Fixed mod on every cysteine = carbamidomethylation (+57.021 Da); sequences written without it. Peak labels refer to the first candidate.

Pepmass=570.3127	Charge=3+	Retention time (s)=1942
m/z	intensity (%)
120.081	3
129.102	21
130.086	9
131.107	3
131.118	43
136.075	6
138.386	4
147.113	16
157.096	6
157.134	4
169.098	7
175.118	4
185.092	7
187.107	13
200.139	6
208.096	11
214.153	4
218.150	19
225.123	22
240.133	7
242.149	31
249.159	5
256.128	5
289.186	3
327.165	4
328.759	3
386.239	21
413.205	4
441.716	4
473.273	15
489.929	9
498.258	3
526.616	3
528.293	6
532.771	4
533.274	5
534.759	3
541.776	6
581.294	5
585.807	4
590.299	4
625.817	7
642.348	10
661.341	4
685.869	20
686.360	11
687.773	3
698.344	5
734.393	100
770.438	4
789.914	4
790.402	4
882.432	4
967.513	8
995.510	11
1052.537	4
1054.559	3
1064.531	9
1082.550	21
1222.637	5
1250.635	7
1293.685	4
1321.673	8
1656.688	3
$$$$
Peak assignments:
y1: 147.11
y2: 218.15
y3: 289.19
y4: 386.24
y5: 473.27
y8: 770.44
y10++: 528.29
y11++: 585.81
y12++: 642.35
y13++: 685.87
y14++: 734.39
y14+++: 489.93
b2: 242.15
y1-H2O: 129.10
y1-NH3: 130.09
y2-H2O: 200.14
y15-NH3++: 789.91
b2-NH3: 225.12
a2: 214.15
PS-CO internal: 157.10
PA internal: 169.10
PS internal: 185.09
PAA internal: 240.13
SPA internal: 256.13
SPAA internal: 327.17
PSLD internal: 413.21
PSLDRE internal: 698.34
Top hit: LQPSLDREPSISPAAK
Assignment confidence: firm
Modified residues: none | Calculated monoisotopic mass: 1707.9155 Da | Intensity explained: 59% | Bonds covered: 11 of 15 | Measured neutral mass: 1707.916 Da | Stretches of unproven order: L1-Q2, R7-E8, P9-I11

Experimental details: The analysed material came from Aspergillus brasiliensis CBS 101740. The sample: strain: CBS 101740; material: conidia; treatment: untreated control; dose: 0 J/cm2. enzyme=trypsin. The instrument was Q Exactive HF.